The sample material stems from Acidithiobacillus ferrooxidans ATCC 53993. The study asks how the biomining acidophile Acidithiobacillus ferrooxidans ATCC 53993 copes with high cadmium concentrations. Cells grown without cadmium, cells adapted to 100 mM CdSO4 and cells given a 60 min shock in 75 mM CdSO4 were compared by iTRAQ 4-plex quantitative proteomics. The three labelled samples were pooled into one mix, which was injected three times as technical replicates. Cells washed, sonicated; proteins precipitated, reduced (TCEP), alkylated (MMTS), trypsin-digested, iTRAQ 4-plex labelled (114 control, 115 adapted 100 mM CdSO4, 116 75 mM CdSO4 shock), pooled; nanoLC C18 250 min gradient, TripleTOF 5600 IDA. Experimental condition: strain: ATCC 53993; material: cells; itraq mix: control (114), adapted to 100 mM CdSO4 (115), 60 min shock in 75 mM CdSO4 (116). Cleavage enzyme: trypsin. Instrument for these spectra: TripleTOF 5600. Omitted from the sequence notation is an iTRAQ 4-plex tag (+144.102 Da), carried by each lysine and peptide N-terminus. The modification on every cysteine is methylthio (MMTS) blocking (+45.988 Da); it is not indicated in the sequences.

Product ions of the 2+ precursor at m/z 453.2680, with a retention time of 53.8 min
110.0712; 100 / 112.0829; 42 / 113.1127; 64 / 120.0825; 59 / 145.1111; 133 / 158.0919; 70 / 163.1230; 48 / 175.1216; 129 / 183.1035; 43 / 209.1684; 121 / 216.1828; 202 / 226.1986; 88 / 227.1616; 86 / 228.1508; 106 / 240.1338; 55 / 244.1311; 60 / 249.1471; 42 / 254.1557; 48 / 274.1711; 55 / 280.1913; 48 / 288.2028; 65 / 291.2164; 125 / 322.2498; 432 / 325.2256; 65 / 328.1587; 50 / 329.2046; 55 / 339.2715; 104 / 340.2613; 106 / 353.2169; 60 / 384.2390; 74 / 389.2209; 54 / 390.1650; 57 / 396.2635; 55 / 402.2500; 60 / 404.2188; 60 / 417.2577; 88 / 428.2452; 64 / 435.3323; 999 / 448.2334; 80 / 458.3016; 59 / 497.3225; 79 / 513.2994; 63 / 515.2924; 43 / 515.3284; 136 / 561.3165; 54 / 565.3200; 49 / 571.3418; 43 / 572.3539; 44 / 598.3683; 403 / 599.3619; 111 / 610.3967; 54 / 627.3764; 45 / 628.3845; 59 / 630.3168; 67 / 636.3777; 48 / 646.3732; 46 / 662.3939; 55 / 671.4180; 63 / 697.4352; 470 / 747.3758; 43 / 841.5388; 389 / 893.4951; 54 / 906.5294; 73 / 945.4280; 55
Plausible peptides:
  VM[+15.9949]GLIGR [0.90]
Modifications: oxidation on M2
Formula: C36[13C]3H72N11[15N]O10S
Calculated mass: 904.5286 Da
Cleavages seen: 3 of 6
From protein: Large ribosomal subunit protein uL3 (rplC, B5ELX9)
Protein positions: 2-8
Organism: Acidithiobacillus ferrooxidans
Precursor neutral mass: 904.521 Da
Order taken from the database: V1-M2, I5-R7
Fragment matches: 515.3284 (y5) | 448.2334 (b3 +VM[+15.9949]G) | 561.3165 (b4 +L) | 158.0919 (y1-NH3) | 598.3683 (y6-CH4SO) | 497.3225 (b4-CH4SO) | 216.1828 (a1)